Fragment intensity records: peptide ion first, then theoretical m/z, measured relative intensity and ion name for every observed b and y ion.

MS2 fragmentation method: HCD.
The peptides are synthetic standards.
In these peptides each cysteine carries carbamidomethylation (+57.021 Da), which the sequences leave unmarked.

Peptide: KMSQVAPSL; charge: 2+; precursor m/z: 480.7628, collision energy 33
132.1019/1.000 y1
219.1339/0.253 y2
316.1867/0.869 y3
323.1731/0.055 b6²⁺
387.2238/0.096 y4
475.2333/0.212 b4
574.3018/0.367 b5
645.3389/0.633 b6

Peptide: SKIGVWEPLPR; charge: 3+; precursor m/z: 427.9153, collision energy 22
136.5895/0.001 y2²⁺
175.1190/0.009 y1
193.1315/0.001 y3²⁺
216.1343/0.096 b2
241.6579/0.420 y4²⁺
243.1577/0.001 b5²⁺
272.1717/0.129 y2
306.1792/0.003 y5²⁺
329.2183/0.019 b3
336.1974/0.065 b6²⁺
385.2558/0.034 y3
386.2398/0.012 b4
399.2189/0.028 y6²⁺
400.7187/0.124 b7²⁺
448.7531/0.002 y7²⁺
449.2451/0.009 b8²⁺
482.3085/1.000 y4
485.3082/0.116 b5
505.7871/0.001 b9²⁺
533.8058/0.014 y9²⁺
597.8533/0.005 y10²⁺
611.3511/0.066 y5
671.3875/0.154 b6
797.4304/0.010 y6
800.4301/0.081 b7
897.4828/0.001 b8
953.5203/0.002 y8

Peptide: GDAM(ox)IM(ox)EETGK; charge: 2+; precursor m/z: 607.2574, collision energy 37
147.1128/0.278 y1
173.0557/0.283 b2
204.1343/0.524 y2
244.0928/1.000 b3
305.1819/0.791 y3
391.1282/0.389 b4
434.2245/0.321 y4
485.7146/0.020 y8²⁺
504.2122/0.022 b5
563.2672/0.501 y5
710.3026/0.815 y6
823.3866/0.729 y7
970.4220/0.080 y8

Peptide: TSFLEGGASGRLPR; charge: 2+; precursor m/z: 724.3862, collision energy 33
175.1190/0.283 y1
189.0870/0.186 b2
272.1717/0.284 y2
336.1554/0.447 b3
385.2558/0.148 y3
435.7488/1.000 y9²⁺
449.2395/0.140 b4
500.2701/0.145 y10²⁺
556.8122/0.200 y11²⁺
578.2820/0.031 b5
598.3784/0.035 y5
630.3464/0.293 y12²⁺
673.8624/0.160 y13²⁺
685.4104/0.048 y6
813.4689/0.051 y8
870.4904/0.320 y9
999.5330/0.360 y10
1063.5167/0.162 b11
1112.6171/0.099 y11
1176.6007/0.114 b12
1273.6536/0.032 b13